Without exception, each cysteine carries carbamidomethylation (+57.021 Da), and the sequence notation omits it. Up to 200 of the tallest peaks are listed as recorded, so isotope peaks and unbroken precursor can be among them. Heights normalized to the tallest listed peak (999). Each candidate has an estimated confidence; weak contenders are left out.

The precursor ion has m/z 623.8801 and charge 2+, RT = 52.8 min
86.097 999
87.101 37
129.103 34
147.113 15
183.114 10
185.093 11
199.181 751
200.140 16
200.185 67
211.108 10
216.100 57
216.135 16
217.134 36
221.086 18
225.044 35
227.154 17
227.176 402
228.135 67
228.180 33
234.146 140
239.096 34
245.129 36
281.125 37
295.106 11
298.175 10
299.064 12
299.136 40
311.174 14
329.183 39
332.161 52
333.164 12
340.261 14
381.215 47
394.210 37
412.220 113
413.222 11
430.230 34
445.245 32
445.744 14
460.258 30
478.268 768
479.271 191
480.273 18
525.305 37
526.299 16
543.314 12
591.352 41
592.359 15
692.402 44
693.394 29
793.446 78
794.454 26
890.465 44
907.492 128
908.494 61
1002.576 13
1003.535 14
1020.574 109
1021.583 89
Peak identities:
y1	147.113
y2	234.146
y3	381.215
y4	478.268
y5	591.352
y6	692.402
y7	793.446
y8	907.492
y9	1020.574
b2	227.176
b3	340.261
y1-H2O	129.103
y2-H2O	216.135
y4-H2O	460.258
y8-NH3	890.465
y8-H2O++	445.245
a2	199.181
int IN-CO	200.140
int NT	216.100
int PF-CO	217.134
int IN	228.135
int PF	245.129
int INT-H2O	311.174
int INT	329.183
int PFS	332.161
int INTT	430.230
Imm-L/I	86.097
Imm-L/I 13C	87.101
a2 13C	200.185
b2 13C	228.180
int PFS 13C	333.164
y8-H2O++ 13C	445.744
y4 13C	479.271
y4 13C2	480.273
y5 13C	592.359
y7 13C	794.454
y8 13C	908.494
y9 13C	1021.583
Peptide: IIINTTIPFSK (confidence 99%)
Mods: none | Precursor error: +9.9 ppm | Intensity explained: 90% | Cleavages seen: 9 of 10 | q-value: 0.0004 | Residues the ladder does not order: none

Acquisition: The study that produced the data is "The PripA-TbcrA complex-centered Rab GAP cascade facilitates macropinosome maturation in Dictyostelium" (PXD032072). The origin of the sample is Dictyostelium discoideum. Protein digestion was performed with trypsin. The instrument was Q Exactive, and the fragmentation method was HCD.